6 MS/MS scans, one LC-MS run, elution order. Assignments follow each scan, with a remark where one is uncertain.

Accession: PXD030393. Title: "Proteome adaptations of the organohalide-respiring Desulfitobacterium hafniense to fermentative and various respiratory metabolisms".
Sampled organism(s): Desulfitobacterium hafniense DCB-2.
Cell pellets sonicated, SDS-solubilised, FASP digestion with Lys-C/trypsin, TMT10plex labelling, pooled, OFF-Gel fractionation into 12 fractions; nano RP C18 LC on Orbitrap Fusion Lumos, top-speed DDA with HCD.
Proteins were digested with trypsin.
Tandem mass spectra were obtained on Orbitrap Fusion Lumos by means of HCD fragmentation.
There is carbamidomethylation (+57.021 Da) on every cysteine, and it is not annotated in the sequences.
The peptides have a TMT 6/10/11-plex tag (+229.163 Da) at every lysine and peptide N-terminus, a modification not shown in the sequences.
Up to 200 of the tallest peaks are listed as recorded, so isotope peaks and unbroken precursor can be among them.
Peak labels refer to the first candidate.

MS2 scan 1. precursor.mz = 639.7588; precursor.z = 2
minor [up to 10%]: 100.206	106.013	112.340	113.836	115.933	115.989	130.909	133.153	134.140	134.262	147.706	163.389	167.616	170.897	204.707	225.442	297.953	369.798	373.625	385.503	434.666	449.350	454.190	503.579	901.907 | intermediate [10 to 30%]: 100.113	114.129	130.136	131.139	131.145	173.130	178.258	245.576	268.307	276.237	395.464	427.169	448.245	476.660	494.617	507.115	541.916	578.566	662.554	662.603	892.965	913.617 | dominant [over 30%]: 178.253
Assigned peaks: no assignments
Rank 1: unidentified

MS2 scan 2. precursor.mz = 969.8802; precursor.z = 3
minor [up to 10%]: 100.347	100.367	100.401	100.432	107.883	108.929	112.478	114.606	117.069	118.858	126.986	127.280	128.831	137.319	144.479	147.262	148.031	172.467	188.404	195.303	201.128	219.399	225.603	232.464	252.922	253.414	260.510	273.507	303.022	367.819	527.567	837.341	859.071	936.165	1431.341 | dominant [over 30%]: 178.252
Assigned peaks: no assignments
Rank 1: unknown

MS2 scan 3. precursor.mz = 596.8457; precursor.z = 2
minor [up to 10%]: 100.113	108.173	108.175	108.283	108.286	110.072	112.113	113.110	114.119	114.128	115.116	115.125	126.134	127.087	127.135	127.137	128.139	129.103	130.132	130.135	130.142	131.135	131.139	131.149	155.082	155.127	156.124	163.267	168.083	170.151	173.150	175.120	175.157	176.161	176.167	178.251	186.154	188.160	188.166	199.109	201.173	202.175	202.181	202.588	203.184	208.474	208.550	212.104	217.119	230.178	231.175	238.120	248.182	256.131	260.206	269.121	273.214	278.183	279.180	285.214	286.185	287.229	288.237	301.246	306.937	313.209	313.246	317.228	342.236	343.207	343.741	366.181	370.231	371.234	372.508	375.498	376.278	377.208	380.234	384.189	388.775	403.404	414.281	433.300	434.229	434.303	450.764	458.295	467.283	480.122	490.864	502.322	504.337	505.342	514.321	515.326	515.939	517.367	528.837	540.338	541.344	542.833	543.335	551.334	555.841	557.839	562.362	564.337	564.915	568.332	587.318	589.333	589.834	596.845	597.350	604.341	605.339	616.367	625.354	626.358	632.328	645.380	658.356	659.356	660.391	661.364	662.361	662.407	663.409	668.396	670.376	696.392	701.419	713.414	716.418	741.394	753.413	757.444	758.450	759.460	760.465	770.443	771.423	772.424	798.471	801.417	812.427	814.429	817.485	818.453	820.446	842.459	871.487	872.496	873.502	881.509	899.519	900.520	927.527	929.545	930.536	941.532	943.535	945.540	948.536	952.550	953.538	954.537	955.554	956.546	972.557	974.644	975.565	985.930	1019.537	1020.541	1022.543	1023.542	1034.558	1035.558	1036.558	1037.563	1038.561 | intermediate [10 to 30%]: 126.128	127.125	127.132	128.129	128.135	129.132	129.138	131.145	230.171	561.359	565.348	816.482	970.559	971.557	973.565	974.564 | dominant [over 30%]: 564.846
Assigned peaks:
y(1): 175.120
y(6): 759.460
y(6)++: 380.234
y(7): 816.482
b(1): 377.208
b(2): 434.229
b(4): 661.364
b(2)-CH4SO: 370.231
prec-CH4SO++: 564.846
prec++: 596.845
cleaved tag: 230.171
tag reporter: 126.128
tag reporter: 126.134
tag reporter: 127.125
tag reporter: 127.132
tag reporter: 127.135
tag reporter: 127.137
tag reporter: 128.129
tag reporter: 128.135
tag reporter: 128.139
tag reporter: 129.132
tag reporter: 129.138
tag reporter: 130.132
tag reporter: 130.135
tag reporter: 130.142
tag reporter: 131.135
tag reporter: 131.139
tag reporter: 131.145
tag reporter: 131.149
cleaved tag 13C: 231.175
b(2)-CH4SO 13C: 371.234
prec-CH4SO++ 13C: 565.348
prec++ 13C: 597.350
b(4) 13C: 662.361
y(6) 13C: 760.465
y(7) 13C: 817.485
Rank 1: M[Oxidation]GINMLIR (0.30)

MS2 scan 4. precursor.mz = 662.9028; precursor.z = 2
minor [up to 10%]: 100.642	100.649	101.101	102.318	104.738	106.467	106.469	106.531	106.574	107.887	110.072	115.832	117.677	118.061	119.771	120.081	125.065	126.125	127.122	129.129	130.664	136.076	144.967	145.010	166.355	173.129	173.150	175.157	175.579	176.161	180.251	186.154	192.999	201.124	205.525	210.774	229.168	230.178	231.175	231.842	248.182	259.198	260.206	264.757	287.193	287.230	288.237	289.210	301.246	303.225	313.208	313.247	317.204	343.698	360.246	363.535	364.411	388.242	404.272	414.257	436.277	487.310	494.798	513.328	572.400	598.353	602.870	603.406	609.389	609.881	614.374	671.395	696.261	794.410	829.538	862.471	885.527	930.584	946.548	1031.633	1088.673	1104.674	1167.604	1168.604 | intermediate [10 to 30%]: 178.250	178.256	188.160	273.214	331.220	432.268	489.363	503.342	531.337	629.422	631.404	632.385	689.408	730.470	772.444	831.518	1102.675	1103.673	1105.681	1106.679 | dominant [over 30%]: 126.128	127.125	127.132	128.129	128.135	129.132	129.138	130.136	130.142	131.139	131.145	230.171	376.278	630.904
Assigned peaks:
y(1): 376.278
y(2): 489.363
b(1): 331.220
b(2): 432.268
b(3): 531.337
b(4): 632.385
b(5): 689.408
y(3)-CH4SO: 572.400
y(4)-CH4SO: 629.422
y(5)-CH4SO: 730.470
y(6)-CH4SO: 829.538
y(7)-CH4SO: 930.584
b(2)-H2O: 414.257
b(3)-H2O: 513.328
b(4)-H2O: 614.374
b(5)-H2O: 671.395
b(6)-CH4SO: 772.444
b(7)-CH4SO: 885.527
a(1): 303.225
a(2): 404.272
a(3): 503.342
prec-CH4SO++: 630.904
cleaved tag: 230.171
tag reporter: 126.125
tag reporter: 126.128
tag reporter: 127.122
tag reporter: 127.125
tag reporter: 127.132
tag reporter: 128.129
tag reporter: 128.135
tag reporter: 129.129
tag reporter: 129.132
tag reporter: 129.138
tag reporter: 130.136
tag reporter: 130.142
tag reporter: 131.139
tag reporter: 131.145
cleaved tag 13C: 231.175
prec-CH4SO++ 13C: 631.404
Rank 1: TTVTGM[Oxidation]IK (0.95)
Error: +5.5 ppm
Matched intensity: 76%
Source protein: PAS modulated sigma54 specific transcriptional regulator, Fis family (Dhaf_0604, B8FV24)

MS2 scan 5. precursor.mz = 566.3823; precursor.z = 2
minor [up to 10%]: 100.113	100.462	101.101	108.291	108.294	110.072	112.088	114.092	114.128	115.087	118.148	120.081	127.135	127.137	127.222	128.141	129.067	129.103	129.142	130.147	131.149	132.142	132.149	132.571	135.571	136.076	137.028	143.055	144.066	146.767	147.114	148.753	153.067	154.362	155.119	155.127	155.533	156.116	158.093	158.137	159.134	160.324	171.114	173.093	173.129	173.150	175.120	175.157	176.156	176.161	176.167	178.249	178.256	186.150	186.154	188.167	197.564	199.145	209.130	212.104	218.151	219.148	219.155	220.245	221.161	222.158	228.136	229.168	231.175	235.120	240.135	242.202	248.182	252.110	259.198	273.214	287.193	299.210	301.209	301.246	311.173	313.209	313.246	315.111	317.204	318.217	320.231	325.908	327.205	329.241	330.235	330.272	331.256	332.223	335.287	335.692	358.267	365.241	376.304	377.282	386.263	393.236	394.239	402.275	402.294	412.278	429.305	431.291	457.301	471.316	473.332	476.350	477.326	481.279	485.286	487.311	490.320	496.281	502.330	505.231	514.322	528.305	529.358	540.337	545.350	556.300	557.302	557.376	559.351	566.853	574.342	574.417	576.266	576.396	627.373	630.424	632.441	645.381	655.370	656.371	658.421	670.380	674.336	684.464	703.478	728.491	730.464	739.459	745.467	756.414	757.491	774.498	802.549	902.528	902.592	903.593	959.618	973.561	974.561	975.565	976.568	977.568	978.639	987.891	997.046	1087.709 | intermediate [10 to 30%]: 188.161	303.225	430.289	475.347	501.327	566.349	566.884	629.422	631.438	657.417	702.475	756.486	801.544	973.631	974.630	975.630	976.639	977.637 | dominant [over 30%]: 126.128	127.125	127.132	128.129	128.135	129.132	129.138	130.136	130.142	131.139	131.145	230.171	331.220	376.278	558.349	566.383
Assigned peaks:
y(1): 376.278
y(2): 475.347
y(3): 574.417
y(5): 702.475
b(1): 329.241
b(2): 430.289
b(3): 487.311
b(4): 558.349
b(5): 657.417
b(6): 756.486
y(1)-H2O: 358.267
b(2)-H2O: 412.278
b(4)-H2O: 540.337
a(1): 301.246
a(2): 402.294
a(5): 629.422
a(6): 728.491
prec-H2O++: 557.376
prec++: 566.383
internal GAV: 228.136
internal GAVV: 327.205
cleaved tag: 230.171
tag reporter: 126.128
tag reporter: 127.125
tag reporter: 127.132
tag reporter: 127.135
tag reporter: 127.137
tag reporter: 128.129
tag reporter: 128.135
tag reporter: 128.141
tag reporter: 129.132
tag reporter: 129.138
tag reporter: 129.142
tag reporter: 130.136
tag reporter: 130.142
tag reporter: 130.147
tag reporter: 131.139
tag reporter: 131.145
tag reporter: 131.149
tag reporter 13C: 132.142
tag reporter 13C: 132.149
cleaved tag 13C: 231.175
y(1) 13C: 377.282
b(2) 13C: 431.291
y(2) 13C: 476.350
b(4) 13C: 559.351
prec++ 13C: 566.884
a(5) 13C: 630.424
b(5) 13C: 658.421
y(5) 13C: 703.478
b(6) 13C: 757.491
Rank 1: VTGAVVK (0.40); VTAGVVK (0.10)
The peaks leave doubt about the order of one residue pair.

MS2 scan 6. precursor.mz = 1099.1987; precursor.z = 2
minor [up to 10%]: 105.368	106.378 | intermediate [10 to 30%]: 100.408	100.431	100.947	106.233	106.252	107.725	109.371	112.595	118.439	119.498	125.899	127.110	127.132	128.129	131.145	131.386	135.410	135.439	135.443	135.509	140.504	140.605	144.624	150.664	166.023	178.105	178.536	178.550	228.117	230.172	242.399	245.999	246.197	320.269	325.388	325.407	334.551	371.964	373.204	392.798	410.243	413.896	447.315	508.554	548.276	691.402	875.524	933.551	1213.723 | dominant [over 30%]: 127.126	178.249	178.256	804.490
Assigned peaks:
y(2): 447.315
b(5): 691.402
b(6): 804.490
b(7): 875.524
b(11): 1213.723
cleaved tag: 230.172
tag reporter: 127.126
tag reporter: 127.132
tag reporter: 128.129
tag reporter: 131.145
Rank 1: IGSFGIAGPLAIITPIAK (0.70)